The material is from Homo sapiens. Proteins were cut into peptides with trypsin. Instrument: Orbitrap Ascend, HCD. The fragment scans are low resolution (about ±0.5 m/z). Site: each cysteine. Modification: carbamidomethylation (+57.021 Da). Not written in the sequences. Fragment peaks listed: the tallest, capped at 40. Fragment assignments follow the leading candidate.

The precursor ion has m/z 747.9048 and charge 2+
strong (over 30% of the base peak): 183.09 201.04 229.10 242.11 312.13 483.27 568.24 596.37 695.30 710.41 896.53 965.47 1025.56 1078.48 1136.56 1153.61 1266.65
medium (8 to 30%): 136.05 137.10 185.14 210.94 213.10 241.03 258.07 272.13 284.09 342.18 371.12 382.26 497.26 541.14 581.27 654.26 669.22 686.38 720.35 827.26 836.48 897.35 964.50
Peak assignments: y3 = 382.26 | y4 = 483.27 | y5 = 596.37 | y6 = 710.41 | y7 = 896.53 | y8 = 1025.56 | y9 = 1153.61 | y10 = 1266.65 | b2 = 229.10 | b3 = 342.18 | y9-NH3 = 1136.56 | b5-H2O = 581.27 | a2 = 201.04 | y7+i = 897.35
Sequence: EVIQEWNLTNIK[+8.0142]
Estimated confidence: secure
Mods: a heavy SILAC label on K12; Elemental formula: C61[13C]6H107N15[15N]2O21; Calculated monoisotopic mass: 1493.7969 Da; Mass error: -1.3 ppm; Share of listed intensity explained: 53%; Backbone bonds with an ion: 8 of 11; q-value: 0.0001; Protein: Talin-1 (TLN1, Q9Y490); Protein positions: 346-357; Organism: Homo sapiens; Precursor neutral mass: 1493.795 Da